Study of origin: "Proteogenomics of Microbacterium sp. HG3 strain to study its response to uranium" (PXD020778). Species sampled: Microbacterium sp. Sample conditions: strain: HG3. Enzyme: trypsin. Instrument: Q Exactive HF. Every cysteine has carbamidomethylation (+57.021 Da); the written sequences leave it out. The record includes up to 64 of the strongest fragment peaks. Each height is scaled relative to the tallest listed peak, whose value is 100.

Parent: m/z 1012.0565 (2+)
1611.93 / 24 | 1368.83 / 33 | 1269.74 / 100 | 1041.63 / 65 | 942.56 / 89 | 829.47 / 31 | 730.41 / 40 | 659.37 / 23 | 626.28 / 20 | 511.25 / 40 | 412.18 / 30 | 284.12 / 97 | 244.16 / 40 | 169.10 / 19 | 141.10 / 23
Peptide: SGVPADQVDLVIVATISNPK
Probability: 0.90
Elemental formula: C89H151N23O30 | Intensity explained: 96% | Cleavages seen: 8 of 19 | Observed mass: 2022.098 Da | Residues whose order the peaks leave open: S1-Q7, D9-L10, T15-N18, P19-K20
Matched peaks: y12 = 1269.74; internal-PAD = 284.12; y9 = 942.56; y10 = 1041.63; y7 = 730.41; internal-PADQV = 511.25; y2 = 244.16; y13 = 1368.83; y8 = 829.47; internal-PADQ = 412.18; y6 = 659.37; internal-PA-CO = 141.10; internal-PADQVD = 626.28; internal-PA = 169.10